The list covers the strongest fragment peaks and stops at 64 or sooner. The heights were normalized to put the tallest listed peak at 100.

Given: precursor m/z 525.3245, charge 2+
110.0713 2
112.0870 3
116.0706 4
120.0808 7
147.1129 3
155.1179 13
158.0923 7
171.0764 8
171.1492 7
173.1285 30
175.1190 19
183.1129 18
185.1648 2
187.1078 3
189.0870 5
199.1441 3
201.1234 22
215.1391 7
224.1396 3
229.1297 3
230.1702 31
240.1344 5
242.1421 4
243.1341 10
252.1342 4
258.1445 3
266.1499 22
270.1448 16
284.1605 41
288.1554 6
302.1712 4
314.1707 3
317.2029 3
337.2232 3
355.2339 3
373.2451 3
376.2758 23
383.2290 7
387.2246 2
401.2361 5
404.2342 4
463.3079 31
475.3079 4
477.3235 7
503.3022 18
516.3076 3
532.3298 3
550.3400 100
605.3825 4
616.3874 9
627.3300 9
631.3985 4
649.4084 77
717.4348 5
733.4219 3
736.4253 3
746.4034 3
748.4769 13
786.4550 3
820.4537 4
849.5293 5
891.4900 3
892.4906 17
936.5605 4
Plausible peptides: {"ISTVVSSK[TMT6plex]": "almost certain"}
Modified residues: a TMT 6/10/11-plex tag on K8
Theoretical neutral mass: 1048.6331 Da
Mass error: +1.3 ppm
Cleavages seen: 7 of 7
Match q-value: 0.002
Taxon: Homo sapiens
Fragment annotation:
110.0713 2 unknown
112.0870 3 unknown
116.0706 4 unknown
120.0808 7 unknown
147.1129 3 unknown
155.1179 13 unknown
158.0923 7 unknown
171.0764 8 internal ST-H2O
171.1492 7 internal VV-CO
173.1285 30 a2
175.1190 19 unknown
183.1129 18 b2-H2O
185.1648 2 unknown
187.1078 3 internal VS
189.0870 5 internal ST
199.1441 3 internal VV
201.1234 22 b2
215.1391 7 unknown
224.1396 3 unknown
229.1297 3 unknown
230.1702 31 tag ion
240.1344 5 unknown
242.1421 4 unknown
243.1341 10 unknown
252.1342 4 unknown
258.1445 3 unknown
266.1499 22 unknown
270.1448 16 internal STV-H2O
284.1605 41 b3-H2O
288.1554 6 internal STV
302.1712 4 b3
314.1707 3 unknown
317.2029 3 unknown
337.2232 3 unknown
355.2339 3 unknown
373.2451 3 a4
376.2758 23 y1
383.2290 7 b4-H2O
387.2246 2 internal STVV
401.2361 5 b4
404.2342 4 unknown
463.3079 31 y2
475.3079 4 unknown
477.3235 7 unknown
503.3022 18 unknown
516.3076 3 unknown
532.3298 3 y3-H2O
550.3400 100 y3
605.3825 4 unknown
616.3874 9 unknown
627.3300 9 unknown
631.3985 4 y4-H2O
649.4084 77 y4
717.4348 5 unknown
733.4219 3 unknown
736.4253 3 unknown
746.4034 3 unknown
748.4769 13 y5
786.4550 3 unknown
820.4537 4 unknown
849.5293 5 y6
891.4900 3 unknown
892.4906 17 unknown
936.5605 4 y7

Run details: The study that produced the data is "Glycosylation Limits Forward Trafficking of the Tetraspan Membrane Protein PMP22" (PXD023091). The sample originates from Homo sapiens. Conditions of this sample: strain: HEK293; material: cell lysate; treatment: anti-myc co-immunoprecipitation (PMP22 bait); extract: anti-myc immunoprecipitate; method: TMT 6-plex, MudPIT LC-MS/MS. Digested with trypsin. Precursors were fragmented using HCD.